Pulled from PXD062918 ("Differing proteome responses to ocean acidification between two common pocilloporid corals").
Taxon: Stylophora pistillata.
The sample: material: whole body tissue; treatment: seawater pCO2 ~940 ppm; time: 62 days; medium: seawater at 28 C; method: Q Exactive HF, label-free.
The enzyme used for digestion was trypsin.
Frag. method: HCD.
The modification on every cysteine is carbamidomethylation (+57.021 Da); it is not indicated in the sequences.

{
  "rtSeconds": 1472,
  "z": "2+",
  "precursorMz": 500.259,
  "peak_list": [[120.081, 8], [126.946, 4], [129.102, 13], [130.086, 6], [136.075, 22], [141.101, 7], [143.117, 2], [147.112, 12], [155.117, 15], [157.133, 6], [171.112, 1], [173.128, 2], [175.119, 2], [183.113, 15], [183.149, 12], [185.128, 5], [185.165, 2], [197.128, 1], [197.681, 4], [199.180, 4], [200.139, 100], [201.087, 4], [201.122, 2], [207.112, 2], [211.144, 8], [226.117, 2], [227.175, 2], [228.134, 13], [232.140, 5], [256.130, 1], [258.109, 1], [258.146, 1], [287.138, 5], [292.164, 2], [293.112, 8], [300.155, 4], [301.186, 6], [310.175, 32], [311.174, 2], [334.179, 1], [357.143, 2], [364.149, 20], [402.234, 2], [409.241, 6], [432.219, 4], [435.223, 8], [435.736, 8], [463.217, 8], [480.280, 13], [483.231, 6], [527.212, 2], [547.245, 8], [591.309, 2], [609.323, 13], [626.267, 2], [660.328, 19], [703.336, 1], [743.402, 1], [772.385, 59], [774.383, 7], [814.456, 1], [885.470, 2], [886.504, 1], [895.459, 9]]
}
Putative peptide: NIYEAVYK (confidence 90%)
PTMs: none; Elemental formula: C47H70N10O14; Matched intensity: 62%; Backbone bonds with an ion: 7 of 7; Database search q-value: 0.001; Taxon: Stylophora pistillata
Fragment annotation:
200.139 → a2
772.385 → y6
310.175 → y2
136.075 → imm Y
364.149 → YEA internal
129.102 → y1-H2O
609.323 → y5
480.280 → y4
228.134 → b2
147.112 → y1
463.217 → YEAV internal
293.112 → YE internal
130.086 → y1-NH3
409.241 → y3
201.087 → EA internal
300.155 → EAV internal
292.164 → y2-H2O
591.309 → y5-H2O
885.470 → y7
143.117 → AV-CO internal
171.112 → AV internal